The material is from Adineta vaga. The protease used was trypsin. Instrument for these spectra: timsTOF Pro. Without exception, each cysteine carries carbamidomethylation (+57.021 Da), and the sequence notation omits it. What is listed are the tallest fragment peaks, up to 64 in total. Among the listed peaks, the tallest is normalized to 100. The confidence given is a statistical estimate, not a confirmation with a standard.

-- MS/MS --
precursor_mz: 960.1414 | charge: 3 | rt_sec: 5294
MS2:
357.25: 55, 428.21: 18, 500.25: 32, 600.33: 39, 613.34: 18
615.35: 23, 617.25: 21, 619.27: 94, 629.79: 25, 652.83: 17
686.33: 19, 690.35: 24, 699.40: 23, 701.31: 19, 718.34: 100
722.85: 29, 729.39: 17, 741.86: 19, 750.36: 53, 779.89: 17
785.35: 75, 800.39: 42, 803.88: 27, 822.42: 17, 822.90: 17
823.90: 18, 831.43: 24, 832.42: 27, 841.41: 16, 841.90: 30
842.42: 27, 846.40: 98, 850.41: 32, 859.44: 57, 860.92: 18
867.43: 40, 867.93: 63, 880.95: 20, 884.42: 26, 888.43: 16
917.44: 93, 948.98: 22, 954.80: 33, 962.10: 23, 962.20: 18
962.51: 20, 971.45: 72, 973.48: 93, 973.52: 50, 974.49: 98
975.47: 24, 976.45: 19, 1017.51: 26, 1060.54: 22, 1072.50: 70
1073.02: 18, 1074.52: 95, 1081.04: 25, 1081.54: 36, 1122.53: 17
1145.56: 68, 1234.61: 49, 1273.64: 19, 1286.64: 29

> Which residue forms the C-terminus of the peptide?
K, lysine.

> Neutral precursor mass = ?
M = (m/z − 1.00728) × 3 = 2877.402 Da.

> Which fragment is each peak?
357.25: y3; 600.33: y5; 699.40: y6; 859.44: y7; 973.48: y8; 1074.52: y9; 1145.56: y10; 722.85: y13++; 822.90: y15++; 1081.04: y20++; 619.27: b5; 718.34: b6; 846.40: b7; 917.44: b8; 1234.61: b11; 701.31: b6-NH3; 690.35: a6; 974.49: y8 isotope; 1081.54: y20++ isotope

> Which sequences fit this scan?
FDIDQVQAGFISINNAATNCVDQPLK
How sure: firm, 99%

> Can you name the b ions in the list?
b5, b6, b7, b8 and b11.

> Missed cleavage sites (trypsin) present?
There are none.

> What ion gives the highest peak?
The identity of the m/z 718.34 peak is b6: the first 6 residues (FDIDQV), charge 1+.